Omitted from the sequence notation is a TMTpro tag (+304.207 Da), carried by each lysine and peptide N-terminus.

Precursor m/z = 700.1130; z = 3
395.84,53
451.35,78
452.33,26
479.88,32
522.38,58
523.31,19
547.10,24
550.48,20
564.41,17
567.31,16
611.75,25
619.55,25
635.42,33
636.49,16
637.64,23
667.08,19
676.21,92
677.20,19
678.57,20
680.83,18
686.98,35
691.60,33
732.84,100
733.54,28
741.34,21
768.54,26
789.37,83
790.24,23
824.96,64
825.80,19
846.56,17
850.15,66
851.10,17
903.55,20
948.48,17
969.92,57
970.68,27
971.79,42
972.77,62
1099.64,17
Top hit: KELIEELIAK
Certainty: 98%
Mods: only the fixed ones; Elemental formula: C78[13C]21H171N15[15N]6O26; Theoretical neutral mass: 2097.3231 Da; Mass error: -2.8 ppm; Bonds covered: 6 of 9; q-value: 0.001; Protein match: Nucleolar protein 14 (NOP14, P78316); Protein's organism: Homo sapiens; Order taken from the database: K1-I4
Ion assignments: y1 = 451.35; y1 isotope = 452.33; y2 = 522.38; y2 isotope = 523.31; b4(2+) = 547.10; b5(2+) = 611.75; y3 = 635.42; y3 isotope = 636.49; b6-18(2+) = 667.08; b6(2+) = 676.21; b7(2+) = 732.84; b8(2+) = 789.37; b9(2+) = 824.96

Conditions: Sample from Homo sapiens. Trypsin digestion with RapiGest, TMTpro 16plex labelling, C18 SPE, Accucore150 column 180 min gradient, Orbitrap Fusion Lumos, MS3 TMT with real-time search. Experimental condition: strain: HEK293T; material: cultured cells; extract: AHA-labelled newly synthesized proteins, streptavidin enrichment. Protease: trypsin. Mass spectrometer: Orbitrap Fusion Lumos. Fragmentation method: CID. Fragment masses are of low resolution, good to about 0.5 m/z.